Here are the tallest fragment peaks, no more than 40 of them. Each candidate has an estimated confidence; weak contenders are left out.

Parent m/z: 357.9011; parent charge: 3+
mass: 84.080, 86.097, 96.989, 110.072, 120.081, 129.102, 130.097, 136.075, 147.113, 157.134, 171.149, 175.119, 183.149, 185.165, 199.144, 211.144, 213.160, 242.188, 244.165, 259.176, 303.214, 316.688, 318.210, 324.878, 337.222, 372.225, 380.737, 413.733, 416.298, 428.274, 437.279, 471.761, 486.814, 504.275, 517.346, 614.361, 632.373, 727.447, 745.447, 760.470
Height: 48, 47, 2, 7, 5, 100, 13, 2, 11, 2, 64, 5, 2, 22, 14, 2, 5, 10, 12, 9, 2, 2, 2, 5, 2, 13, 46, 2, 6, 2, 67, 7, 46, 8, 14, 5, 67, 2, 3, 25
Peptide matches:
  VVLKDTLRK - 0.99
Elemental formula: C48H90N14O13 | Monoisotopic mass: 1070.6812 Da | Matched intensity: 89% | Protein: Serine protease inhibitor A6 (serpina6, Q00387) | Order not shown by the fragments: none
Assigned peaks: 84.080 (imm K-NH3), 86.097 (imm L/I), 129.102 (y1-H2O), 147.113 (y1), 171.149 (a2), 185.165 (int(VL-CO)), 199.144 (b2), 213.160 (int(VL)), 242.188 (int(LK)), 259.176 (y4^2+), 303.214 (y2), 316.688 (y5^2+), 324.878 (y8^3+), 372.225 (y6-NH3^2+), 380.737 (y6^2+), 416.298 (y3), 428.274 (y7-H2O^2+), 437.279 (y7^2+), 486.814 (y8^2+), 517.346 (y4), 614.361 (y5-H2O), 632.373 (y5), 760.470 (y6)

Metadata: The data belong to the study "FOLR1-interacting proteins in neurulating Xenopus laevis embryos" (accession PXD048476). This one is from Xenopus laevis. The enzyme used for digestion was trypsin. Acquisition was done on Q Exactive.